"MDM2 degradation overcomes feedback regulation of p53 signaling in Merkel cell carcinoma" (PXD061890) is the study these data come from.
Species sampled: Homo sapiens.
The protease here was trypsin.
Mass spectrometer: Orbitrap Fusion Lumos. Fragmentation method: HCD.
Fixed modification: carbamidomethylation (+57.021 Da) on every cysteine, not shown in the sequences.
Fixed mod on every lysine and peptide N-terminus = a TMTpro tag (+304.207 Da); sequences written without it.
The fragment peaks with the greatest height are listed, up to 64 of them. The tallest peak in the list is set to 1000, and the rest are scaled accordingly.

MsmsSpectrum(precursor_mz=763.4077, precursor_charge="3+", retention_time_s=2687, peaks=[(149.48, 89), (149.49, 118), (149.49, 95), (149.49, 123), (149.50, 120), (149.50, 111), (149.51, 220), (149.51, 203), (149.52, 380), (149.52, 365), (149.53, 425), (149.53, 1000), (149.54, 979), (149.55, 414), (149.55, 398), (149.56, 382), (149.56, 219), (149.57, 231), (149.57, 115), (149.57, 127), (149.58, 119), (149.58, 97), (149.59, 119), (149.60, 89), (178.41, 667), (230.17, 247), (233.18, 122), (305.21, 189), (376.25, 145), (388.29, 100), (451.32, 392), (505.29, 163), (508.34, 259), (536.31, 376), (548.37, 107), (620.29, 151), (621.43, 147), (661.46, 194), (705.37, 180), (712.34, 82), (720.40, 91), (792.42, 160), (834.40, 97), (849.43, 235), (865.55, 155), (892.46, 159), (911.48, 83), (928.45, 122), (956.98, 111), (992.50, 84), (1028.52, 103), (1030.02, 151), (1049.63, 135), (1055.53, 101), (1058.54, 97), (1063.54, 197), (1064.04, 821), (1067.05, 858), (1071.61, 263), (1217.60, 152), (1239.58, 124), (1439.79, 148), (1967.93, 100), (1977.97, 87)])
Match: AEAEGSPAAEPSPFLGK and a sodium ion in place of a proton (+21.982 Da), position not fixed by the fragments
Confidence in the match: fairly confident
Protein match: Zinc finger protein castor homolog 1 (CASZ1, Q86V15)
Location: 976-992
Observed mass: 2287.201 Da
What each peak is: y1 (451.32); y2 (508.34); b6 (849.43); cleaved tag (305.21); b4 (705.37); b2 (505.29); y13²⁺ (792.42); y15²⁺ (892.46); y5 (865.55); y11 (1439.79); y3 (621.43); b1 (376.25); y7 (1049.63); b10 (1239.58); y16²⁺ (956.98); y11²⁺ (720.40)